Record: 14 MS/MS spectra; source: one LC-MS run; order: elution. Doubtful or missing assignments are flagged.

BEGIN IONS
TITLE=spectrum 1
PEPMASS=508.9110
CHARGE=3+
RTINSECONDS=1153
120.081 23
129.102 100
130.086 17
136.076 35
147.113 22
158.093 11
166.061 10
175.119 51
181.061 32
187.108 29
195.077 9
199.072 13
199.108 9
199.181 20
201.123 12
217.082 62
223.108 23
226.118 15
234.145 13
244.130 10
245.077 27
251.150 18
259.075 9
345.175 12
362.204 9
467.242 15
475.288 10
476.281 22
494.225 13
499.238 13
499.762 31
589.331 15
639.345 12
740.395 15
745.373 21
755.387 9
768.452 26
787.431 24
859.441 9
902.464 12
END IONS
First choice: DESYKDPTNIQSK
Est. probability: 0.99
Other candidates: none found
Modified residues: none
Measured neutral mass: 1523.711 Da
Peak annotations: y1 147.113, y2 234.145, y3 362.204, y4 475.288, y5 589.331, y7 787.431, y8 902.464, b2 245.077, y1-H2O 129.102, y1-NH3 130.086, y3-NH3 345.175, a2 217.082, internal SYKD 494.225, imm. Y 136.076

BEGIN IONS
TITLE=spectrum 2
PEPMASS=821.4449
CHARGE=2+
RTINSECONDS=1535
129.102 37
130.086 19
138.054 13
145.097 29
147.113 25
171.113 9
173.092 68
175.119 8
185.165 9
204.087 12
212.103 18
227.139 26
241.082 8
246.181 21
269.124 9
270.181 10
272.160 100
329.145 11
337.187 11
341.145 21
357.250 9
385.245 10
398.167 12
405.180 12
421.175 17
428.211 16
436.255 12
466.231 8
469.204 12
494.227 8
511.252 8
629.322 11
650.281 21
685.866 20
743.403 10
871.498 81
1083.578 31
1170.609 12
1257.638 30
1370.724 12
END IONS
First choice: TAVISSPDPSRGEVVK
Est. probability: 0.99
Other candidates: none found
Modified residues: none
Measured neutral mass: 1640.875 Da
Peak annotations: y1 147.113, y2 246.181, y8 871.498, y8++ 436.255, y10 1083.578, y11 1170.609, y12 1257.638, y12++ 629.322, y13 1370.724, y13++ 685.866, b2 173.092, b3 272.160, b4 385.245, y1-H2O 129.102, y1-NH3 130.086, a2 145.097, a4 357.250, internal AV 171.113

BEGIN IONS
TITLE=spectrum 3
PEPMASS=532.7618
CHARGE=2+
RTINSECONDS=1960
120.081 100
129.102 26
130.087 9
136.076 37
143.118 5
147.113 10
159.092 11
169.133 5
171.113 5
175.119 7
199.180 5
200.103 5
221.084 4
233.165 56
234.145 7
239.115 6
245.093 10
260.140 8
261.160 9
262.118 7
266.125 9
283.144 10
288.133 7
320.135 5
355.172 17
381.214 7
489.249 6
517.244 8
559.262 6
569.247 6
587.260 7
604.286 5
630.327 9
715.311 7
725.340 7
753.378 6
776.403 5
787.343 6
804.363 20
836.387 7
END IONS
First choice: LFGGSFTHQA
Est. probability: 0.30
Other candidates: none found
Measured neutral mass: 1063.509 Da
Peak annotations: y3 355.172, y8 804.363, b2 261.160, y2-H2O 200.103, y8-NH3 787.343, a2 233.165, internal TH 239.115, internal FGG 262.118, internal HQ 266.125, imm. F 120.081

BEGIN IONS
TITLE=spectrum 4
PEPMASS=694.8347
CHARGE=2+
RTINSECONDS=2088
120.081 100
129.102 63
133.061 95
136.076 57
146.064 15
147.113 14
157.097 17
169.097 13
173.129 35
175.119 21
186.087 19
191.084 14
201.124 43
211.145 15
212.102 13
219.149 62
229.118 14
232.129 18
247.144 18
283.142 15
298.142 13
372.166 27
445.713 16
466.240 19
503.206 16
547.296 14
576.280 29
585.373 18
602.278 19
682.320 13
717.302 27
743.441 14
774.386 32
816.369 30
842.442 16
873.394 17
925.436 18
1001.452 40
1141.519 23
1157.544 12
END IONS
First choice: YAHMVDVGQVGVN
Est. probability: 0.99
Other candidates: none found
Modified residues: none
Measured neutral mass: 1387.655 Da
Peak annotations: y1 133.061, y2 232.129, b3 372.166, b4 503.206, b5 602.278, b6 717.302, b7 816.369, b8 873.394, b9 1001.452, b11 1157.544, imm. Y 136.076

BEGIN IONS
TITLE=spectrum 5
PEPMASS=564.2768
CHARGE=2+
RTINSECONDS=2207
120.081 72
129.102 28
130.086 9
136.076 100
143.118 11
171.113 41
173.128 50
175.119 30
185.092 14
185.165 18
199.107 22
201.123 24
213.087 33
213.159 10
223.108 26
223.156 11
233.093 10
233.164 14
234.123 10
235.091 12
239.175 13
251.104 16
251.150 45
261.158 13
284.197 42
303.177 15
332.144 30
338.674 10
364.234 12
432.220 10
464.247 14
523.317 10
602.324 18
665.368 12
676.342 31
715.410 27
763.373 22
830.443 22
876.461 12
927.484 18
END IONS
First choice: IHISDVMPTD
Est. probability: 0.70
Other candidates: none found
Measured neutral mass: 1126.539 Da
Peak annotations: y2 235.091, y3 332.144, b2 251.150, b3 364.234, b6 665.368, a2 223.156

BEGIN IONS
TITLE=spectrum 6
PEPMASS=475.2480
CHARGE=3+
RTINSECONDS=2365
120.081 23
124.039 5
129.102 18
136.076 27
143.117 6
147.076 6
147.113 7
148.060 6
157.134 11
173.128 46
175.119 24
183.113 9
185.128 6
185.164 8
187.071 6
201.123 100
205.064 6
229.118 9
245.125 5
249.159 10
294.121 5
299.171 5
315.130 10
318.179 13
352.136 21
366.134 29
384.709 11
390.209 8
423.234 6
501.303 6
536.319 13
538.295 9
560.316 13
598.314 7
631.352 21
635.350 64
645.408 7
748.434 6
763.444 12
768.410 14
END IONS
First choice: DLADQLHAAVGASR
Est. probability: 0.90
Other candidates: none found
Modified residues: none
Measured neutral mass: 1422.722 Da
Peak annotations: y1 175.119, y4 390.209, y6 560.316, y7 631.352, y8 768.410, y8++ 384.709, y12++ 598.314, b2 229.118, y2-NH3 245.125, a2 201.123, internal AAVG 299.171, internal ADQ 315.130

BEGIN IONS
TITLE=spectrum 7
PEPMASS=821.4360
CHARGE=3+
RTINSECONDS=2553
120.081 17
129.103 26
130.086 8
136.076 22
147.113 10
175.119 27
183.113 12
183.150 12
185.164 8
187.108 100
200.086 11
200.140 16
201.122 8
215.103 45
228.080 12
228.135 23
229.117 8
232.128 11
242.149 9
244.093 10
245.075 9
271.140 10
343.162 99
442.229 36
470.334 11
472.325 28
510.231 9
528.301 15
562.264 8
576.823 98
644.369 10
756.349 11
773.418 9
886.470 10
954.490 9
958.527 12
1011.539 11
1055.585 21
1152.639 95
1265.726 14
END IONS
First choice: DVQVIDEQGNVLPPGKEGDIAIR
Est. probability: 0.99
Other candidates: none found
Modified residues: none
Measured neutral mass: 2461.286 Da
Peak annotations: y1 175.119, y4 472.325, y6 644.369, y7 773.418, y9 958.527, y10 1055.585, y10++ 528.301, y11 1152.639, y11++ 576.823, y12 1265.726, y18++ 954.490, b2 215.103, b3 343.162, b4 442.229, a2 187.108, internal VQ-CO 200.140, internal ID-CO 201.122, internal VQ 228.135, internal ID 229.117, internal DE 245.075, internal GNV 271.140

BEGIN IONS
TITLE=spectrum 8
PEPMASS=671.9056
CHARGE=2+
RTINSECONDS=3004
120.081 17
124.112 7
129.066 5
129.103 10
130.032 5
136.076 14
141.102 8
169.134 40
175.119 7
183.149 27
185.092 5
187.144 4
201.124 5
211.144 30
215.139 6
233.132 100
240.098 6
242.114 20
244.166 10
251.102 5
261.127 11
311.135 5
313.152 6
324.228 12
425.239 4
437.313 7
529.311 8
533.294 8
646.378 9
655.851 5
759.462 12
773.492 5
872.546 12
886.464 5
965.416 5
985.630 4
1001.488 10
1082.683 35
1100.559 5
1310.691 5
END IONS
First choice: M[+15.9949]IPLILLTTSPK
Est. probability: 0.99
Other candidates: none found
Modified residues: oxidation on M1
Measured neutral mass: 1341.797 Da
Peak annotations: y2 244.166, y5 533.294, y6 646.378, y7 759.462, y8 872.546, y9 985.630, y10 1082.683, b2 261.127, y1-H2O 129.103, a2 233.132, internal IPL 324.228, internal IPLI 437.313

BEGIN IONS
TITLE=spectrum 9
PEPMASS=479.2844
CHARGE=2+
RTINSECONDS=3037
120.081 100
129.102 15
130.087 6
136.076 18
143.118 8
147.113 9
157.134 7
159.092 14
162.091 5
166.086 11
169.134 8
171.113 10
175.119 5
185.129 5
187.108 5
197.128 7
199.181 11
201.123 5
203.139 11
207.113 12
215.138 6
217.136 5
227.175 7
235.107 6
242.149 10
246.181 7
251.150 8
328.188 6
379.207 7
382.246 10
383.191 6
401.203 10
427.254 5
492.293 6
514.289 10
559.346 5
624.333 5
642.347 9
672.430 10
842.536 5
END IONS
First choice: LADTLQILA
Est. probability: 0.99
Other candidates: none found
Modified residues: none
Measured neutral mass: 956.554 Da
Peak annotations: y2 203.139, b2 185.129, b4 401.203, b5 514.289, b6 642.347, y4-NH3 427.254, b4-H2O 383.191, b6-H2O 624.333, a2 157.134

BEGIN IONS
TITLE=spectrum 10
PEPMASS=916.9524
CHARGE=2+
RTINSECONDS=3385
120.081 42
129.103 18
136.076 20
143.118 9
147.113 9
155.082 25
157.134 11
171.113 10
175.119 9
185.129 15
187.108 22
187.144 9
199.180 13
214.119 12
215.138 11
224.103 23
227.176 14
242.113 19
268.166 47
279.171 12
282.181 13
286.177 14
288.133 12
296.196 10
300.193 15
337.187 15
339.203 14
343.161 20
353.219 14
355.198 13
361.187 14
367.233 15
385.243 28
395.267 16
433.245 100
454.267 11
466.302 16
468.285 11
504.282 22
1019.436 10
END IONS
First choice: ASFANEDGQVSPGSLLLAG
Est. probability: 0.60
Other candidates: none found
Measured neutral mass: 1831.890 Da
Peak annotations: b10 1019.436, b3-H2O 288.133, imm. F 120.081

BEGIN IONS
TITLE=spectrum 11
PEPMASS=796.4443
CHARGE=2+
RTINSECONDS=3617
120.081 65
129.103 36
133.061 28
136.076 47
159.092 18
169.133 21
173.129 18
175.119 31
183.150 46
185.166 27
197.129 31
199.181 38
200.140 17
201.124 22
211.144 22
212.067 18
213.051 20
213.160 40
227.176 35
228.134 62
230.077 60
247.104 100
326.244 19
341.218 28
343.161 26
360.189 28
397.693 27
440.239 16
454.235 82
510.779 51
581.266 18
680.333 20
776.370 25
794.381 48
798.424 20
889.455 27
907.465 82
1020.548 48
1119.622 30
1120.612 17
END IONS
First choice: EHGGSIVNIIVLLNN
Est. probability: 0.99
Other candidates: none found
Modified residues: none
Measured neutral mass: 1590.874 Da
Peak annotations: y1 133.061, y2 247.104, y3 360.189, b6 581.266, b7 680.333, b8 794.381, b8++ 397.693, b9 907.465, b9++ 454.235, b10 1020.548, b10++ 510.779, b11 1119.622, y2-NH3 230.077, y3-NH3 343.161, b8-H2O 776.370, b9-H2O 889.455, internal SI-CO 173.129, internal IV-CO 185.166, internal II-CO 199.181, internal NI-CO 200.140, internal SI 201.124, internal IV 213.160, internal II 227.176, internal NI 228.134, internal IIV 326.244, internal NII 341.218

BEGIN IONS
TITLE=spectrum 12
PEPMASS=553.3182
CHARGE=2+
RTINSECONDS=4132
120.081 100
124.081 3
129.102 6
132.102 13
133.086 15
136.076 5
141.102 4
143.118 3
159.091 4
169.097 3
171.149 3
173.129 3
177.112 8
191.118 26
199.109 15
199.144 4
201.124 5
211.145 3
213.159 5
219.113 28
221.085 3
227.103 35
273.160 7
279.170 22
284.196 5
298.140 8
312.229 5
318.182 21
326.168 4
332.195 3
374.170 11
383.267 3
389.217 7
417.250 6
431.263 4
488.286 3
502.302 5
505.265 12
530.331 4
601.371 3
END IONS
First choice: AFVVLAPEFL
Est. probability: 0.99
Other candidates: none found
Modified residues: none
Measured neutral mass: 1104.622 Da
Peak annotations: y1 132.102, y2 279.170, y4 505.265, b2 219.113, b3 318.182, b4 417.250, b5 530.331, b6 601.371, a2 191.118, internal AP-CO 141.102, internal AP 169.097, internal VV-CO 171.149, internal PE-CO 199.109, internal VV 199.144, internal VL 213.159, internal PE 227.103, internal VLA 284.196, internal APE 298.140, internal VVL 312.229, internal PEF 374.170, internal VVLA 383.267, imm. F 120.081

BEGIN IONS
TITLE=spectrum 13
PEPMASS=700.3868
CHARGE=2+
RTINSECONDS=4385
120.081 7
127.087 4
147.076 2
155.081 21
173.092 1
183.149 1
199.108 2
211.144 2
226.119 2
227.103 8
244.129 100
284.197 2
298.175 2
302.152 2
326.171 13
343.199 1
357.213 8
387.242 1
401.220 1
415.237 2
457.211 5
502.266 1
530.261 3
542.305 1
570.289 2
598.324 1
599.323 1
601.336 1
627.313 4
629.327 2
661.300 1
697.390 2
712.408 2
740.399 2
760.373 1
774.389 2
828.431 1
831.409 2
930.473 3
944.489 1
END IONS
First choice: VGFPEVMLGILPGA
Est. probability: 0.99
Other candidates: none found
Modified residues: none
Measured neutral mass: 1398.759 Da
Peak annotations: y2 147.076, y3 244.129, y4 357.213, b4 401.220, b5 530.261, b6 629.327, b7 760.373, b9 930.473, y3-H2O 226.119, a5 502.266, a6 601.336, internal PG-CO 127.087, internal PG 155.081, internal LP-CO 183.149, internal PE-CO 199.108, internal LP 211.144, internal PE 227.103, internal LGI 284.197, internal GFP 302.152, internal PEV 326.171, internal MLGI 415.237, internal PEVM 457.211, internal PEVMLG 627.313, imm. F 120.081

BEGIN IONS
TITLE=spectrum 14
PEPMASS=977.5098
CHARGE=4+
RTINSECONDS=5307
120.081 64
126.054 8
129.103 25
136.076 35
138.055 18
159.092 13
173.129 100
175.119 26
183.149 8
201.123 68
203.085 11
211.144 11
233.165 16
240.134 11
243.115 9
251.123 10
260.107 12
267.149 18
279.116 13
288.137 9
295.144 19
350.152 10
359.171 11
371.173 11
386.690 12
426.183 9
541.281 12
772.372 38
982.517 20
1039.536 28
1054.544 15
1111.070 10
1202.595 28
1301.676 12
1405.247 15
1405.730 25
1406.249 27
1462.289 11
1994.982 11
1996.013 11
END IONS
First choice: TVVGMAMFFIGFTALVLIWEKSYVYGPIPHTFDR with an M+1 precursor
Est. probability: 0.90
Other candidates: none found
Modified residues: none
Measured neutral mass: 3906.010 Da (M+1 peak)
Peak annotations: y1 175.119, y6 772.372, y6++ 386.690, y8 982.517, y9 1039.536, y10 1202.595, y11 1301.676, y16 1994.982, y17++ 1054.544, y18++ 1111.070, y24++ 1405.247, b2 201.123, b6-H2O 541.281, a2 173.129, internal PI-CO 183.149, internal MA 203.085, internal PI 211.144, internal MF-CO 251.123, internal GMA 260.107, internal FF-CO 267.149, internal MF 279.116, internal VGM 288.137, internal FF 295.144, internal AMF 350.152, internal MFF 426.183, imm. F 120.081, imm. Y 136.076, imm. W 159.092

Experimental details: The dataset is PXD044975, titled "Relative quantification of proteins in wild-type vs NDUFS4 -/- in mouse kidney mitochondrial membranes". The biological material was derived from Mus musculus. The sample was digested using trypsin. The measurements used Q Exactive HF as the mass spectrometer and HCD for fragmentation.